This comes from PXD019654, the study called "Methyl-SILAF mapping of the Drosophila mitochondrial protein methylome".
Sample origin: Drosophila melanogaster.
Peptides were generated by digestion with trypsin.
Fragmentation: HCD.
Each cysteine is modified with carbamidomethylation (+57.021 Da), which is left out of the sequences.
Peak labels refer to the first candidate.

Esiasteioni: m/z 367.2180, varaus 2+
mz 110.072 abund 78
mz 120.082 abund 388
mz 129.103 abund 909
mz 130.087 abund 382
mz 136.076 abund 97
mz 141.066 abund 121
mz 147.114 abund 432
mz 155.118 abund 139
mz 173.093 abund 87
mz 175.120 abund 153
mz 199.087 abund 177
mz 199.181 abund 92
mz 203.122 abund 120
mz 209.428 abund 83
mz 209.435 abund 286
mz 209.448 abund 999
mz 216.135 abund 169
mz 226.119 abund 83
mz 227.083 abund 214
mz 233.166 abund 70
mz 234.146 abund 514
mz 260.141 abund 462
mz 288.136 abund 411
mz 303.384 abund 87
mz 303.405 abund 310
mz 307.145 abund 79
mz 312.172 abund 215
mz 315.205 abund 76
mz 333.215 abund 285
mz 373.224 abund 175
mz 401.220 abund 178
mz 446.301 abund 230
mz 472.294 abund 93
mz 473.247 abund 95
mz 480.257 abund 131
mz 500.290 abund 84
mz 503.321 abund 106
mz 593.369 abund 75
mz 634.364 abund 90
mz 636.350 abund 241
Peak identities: 147.11 = y(1) | 234.15 = y(2) | 333.22 = y(3) | 446.30 = y(4) | 593.37 = y(5) | 141.07 = b(2) | 288.14 = b(3) | 401.22 = b(4) | 500.29 = b(5) | 129.10 = y(1)-18 | 130.09 = y(1)-17 | 216.14 = y(2)-18 | 315.21 = y(3)-18 | 260.14 = a(3) | 373.22 = a(4) | 472.29 = a(5) | 120.08 = immonium F
Candidate peptides:
1) GT[Dehydrated]FLVSK (highly likely)
Modified residues: dehydration on T2; Chemical formula: C35H56N8O9; Calculated monoisotopic mass: 732.4170 Da; Precursor mass error: +6.0 ppm; Share of listed intensity explained: 55%; Bonds covered: 5 of 6; Species: Drosophila melanogaster